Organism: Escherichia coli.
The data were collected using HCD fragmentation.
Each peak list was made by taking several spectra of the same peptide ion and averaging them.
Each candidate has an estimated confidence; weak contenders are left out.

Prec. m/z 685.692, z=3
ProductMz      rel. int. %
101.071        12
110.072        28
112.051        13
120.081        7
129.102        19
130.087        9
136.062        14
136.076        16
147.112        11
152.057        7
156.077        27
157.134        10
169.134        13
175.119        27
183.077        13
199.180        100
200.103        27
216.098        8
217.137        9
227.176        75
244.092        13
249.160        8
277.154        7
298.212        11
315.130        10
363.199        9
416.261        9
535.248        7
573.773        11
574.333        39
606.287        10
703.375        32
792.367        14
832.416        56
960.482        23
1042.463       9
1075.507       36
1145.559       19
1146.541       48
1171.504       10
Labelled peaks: 101.071: a1, 110.072: Imm-H, 120.081: Imm-F, 175.119: y1, 183.077: b2-NH3, 199.180: internal LL-CO, 200.103: b2, 216.098: internal N[Deamidated]Q-CO, 227.176: internal LL, 244.092: internal N[Deamidated]Q, 298.212: internal LLA, 315.130: internal AN[Deamidated]Q, 416.261: y3, 573.773: y10++, 574.333: y5, 703.375: y6, 832.416: y7, 960.482: y8, 1075.507: y9, 1146.541: y10
Candidates, best first:
  QAHFAKLLAN[Deamidated]QEEGTQIR (prob. 0.99)
Explained intensity: 71%
Cleavages seen: 9 of 17
Protein match: Fe/S biogenesis protein NfuA (nfuA, P63020)
Residues: 9-26
Taxon: Escherichia coli